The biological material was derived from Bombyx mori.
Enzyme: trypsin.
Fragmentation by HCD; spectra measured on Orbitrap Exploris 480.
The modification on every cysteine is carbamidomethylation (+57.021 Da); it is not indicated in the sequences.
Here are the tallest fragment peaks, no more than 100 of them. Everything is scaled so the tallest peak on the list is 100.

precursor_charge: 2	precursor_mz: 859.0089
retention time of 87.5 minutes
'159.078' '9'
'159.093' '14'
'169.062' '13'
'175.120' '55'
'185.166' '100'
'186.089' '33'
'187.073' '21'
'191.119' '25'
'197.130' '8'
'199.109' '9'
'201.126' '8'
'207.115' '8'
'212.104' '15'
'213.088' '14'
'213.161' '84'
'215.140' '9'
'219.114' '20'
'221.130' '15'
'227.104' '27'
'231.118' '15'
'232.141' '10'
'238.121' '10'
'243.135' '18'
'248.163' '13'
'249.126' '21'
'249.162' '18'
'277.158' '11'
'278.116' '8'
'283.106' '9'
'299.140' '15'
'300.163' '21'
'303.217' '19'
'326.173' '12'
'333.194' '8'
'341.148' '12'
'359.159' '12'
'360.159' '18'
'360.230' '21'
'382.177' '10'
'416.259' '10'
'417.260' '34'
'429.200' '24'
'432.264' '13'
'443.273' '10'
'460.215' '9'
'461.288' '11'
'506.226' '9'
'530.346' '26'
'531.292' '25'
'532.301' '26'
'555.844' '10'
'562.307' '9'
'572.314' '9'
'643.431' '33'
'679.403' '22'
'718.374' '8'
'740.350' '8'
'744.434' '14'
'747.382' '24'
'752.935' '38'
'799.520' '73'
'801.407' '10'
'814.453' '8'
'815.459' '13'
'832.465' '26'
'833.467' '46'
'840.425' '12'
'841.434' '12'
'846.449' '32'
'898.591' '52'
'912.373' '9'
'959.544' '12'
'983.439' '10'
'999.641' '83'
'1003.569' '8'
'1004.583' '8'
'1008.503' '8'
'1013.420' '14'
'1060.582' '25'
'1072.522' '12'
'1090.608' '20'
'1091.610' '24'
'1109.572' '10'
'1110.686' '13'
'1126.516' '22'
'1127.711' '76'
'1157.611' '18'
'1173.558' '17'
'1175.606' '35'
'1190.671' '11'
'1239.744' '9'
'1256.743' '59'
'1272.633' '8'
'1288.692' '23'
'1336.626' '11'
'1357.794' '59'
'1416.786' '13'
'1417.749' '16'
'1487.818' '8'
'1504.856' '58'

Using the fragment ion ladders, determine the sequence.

The neutral mass is 1716.003 Da for the 2+ precursor at m/z 859.0089.

The y-ion series, read from the C-terminus, with a start of 19.018 (water plus a proton):
y1 175.120: +156.102 = R
y2 303.217: +128.097 = K
y3 417.260: +114.043 = N
y4 530.346: +113.086 = L/I
y5 643.431: +113.085 = L/I
y ion 799.520: +156.089 = a gap (could be R, or G + V, in either order)
y ion 898.591: +99.071 = V
y ion 999.641: +101.050 = T
y ion 1127.711: +128.070 = Q
y ion 1256.743: +129.032 = E
y ion 1357.794: +101.051 = T
y ion 1504.856: +147.062 = F
Beyond the last y ion, up to the whole peptide (MH+): 212.15 = a gap (could be L/I + V, in either order)

Starting from a proton (1.007), the b series reads from the N-terminus:
b2 213.161: +212.154 = a gap (could be L/I + V, in either order)
b3 360.230: +147.069 = F

Putting the steps together: <212.154>FTEQTV<156.089>LLNKR. This is not a full sequence. L is written for L/I.

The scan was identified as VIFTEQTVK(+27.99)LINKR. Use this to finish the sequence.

The gap of 212.154 is VI, calculated 212.152.
The gap of 156.089 is K(+27.99), calculated 156.090.
Its calculated mass is 1715.993 Da, and the precursor gives 1716.003.

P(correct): 0.90
What each peak is: 175.120 is y1+, 185.166 is a2+, 201.126 is internal-TV, 213.161 is b2+, 221.130 is internal-FT-CO, 249.126 is internal-FT, 303.217 is y2+, 341.148 is internal-TEQ-H2O, 359.159 is internal-TEQ, 360.230 is b3+, 417.260 is y3+, 443.273 is b4-H2O+, 506.226 is internal-FTEQ, 530.346 is y4+, 555.844 is y9-NH3++, 572.314 is b5-H2O+, 643.431 is y5+, 679.403 is y11++, 752.935 is y12++, 799.520 is y6+, 898.591 is y7+, 999.641 is y8+, 1110.686 is y9-NH3+, 1127.711 is y9+, 1256.743 is y10+, 1357.794 is y11+, 1487.818 is y12-NH3+, 1504.856 is y12+